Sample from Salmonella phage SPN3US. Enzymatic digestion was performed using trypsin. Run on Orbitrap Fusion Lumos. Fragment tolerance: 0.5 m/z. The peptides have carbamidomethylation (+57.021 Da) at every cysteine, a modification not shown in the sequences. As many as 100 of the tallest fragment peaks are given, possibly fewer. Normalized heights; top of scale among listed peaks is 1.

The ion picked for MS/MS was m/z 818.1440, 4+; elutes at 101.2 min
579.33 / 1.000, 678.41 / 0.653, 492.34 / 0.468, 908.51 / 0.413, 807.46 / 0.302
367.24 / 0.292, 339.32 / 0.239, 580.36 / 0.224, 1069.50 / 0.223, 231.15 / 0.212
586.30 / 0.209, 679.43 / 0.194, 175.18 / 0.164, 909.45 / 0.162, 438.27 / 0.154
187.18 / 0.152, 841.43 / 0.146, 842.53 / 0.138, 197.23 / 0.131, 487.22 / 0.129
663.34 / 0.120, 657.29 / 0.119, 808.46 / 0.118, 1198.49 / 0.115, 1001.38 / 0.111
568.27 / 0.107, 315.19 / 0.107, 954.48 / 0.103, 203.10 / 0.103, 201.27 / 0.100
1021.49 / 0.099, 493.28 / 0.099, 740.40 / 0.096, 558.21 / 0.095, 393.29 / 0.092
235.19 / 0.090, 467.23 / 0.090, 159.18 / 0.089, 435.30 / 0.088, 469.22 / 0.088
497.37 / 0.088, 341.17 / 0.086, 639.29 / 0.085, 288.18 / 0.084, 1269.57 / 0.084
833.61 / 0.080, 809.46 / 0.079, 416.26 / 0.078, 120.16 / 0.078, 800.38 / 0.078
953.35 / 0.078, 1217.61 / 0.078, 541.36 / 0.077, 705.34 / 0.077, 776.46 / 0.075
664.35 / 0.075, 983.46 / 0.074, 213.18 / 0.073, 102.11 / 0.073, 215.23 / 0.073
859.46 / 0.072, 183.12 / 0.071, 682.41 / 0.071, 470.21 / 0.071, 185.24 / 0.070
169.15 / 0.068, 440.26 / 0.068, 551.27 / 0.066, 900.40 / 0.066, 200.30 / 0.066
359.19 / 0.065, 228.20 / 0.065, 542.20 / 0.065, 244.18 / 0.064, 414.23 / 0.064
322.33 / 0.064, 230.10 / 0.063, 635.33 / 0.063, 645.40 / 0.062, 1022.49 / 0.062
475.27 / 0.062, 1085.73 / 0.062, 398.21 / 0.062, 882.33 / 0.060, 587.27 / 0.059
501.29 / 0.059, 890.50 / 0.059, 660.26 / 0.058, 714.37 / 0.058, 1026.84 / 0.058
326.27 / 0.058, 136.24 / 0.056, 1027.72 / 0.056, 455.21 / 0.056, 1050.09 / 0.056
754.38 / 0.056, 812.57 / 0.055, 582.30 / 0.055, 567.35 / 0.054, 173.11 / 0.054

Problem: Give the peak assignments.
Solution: 579.33 -> y5; 678.41 -> y6; 492.34 -> y4; 908.51 -> y8; 807.46 -> y7; 580.36 -> y5 isotope; 586.30 -> b6; 679.43 -> y6 isotope; 175.18 -> y1; 909.45 -> y8 isotope; 487.22 -> b5; 657.29 -> b7; 808.46 -> y7 isotope; 1001.38 -> b11; 568.27 -> b6-H2O; 1021.49 -> y9; 493.28 -> y4 isotope; 159.18 -> imm(W); 435.30 -> y3; 469.22 -> b5-H2O; 341.17 -> b4-H2O; 639.29 -> b7-H2O; 288.18 -> y2; 120.16 -> imm(F); 1217.61 -> y11; 983.46 -> b11-H2O; 900.40 -> b10; 359.19 -> b4; 230.10 -> b3; 1022.49 -> y9 isotope; 475.27 -> y4-NH3; 1085.73 -> y19++; 882.33 -> b10-H2O; 587.27 -> b6 isotope; 890.50 -> y8-H2O; 714.37 -> b8; 1050.09 -> y18++; 754.38 -> b9-NH3; 173.11 -> b2

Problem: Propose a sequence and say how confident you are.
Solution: GDGEQVAGGETVANWDPHTMPVITEVSGFIR (confident, 99%)

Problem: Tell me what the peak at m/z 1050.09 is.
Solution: mz=1050.09; ion=y18++; description=the last 18 residues (NWDPHTMPVITEVSGFIR), charge 2+

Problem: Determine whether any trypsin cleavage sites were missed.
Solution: Count: 0.

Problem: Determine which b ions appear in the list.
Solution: b2, b3, b4, b5, b6, b7, b8, b10 and b11.

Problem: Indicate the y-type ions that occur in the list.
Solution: y1, y2, y3, y4, y5, y6, y7, y8, y9, y11, y18 and y19.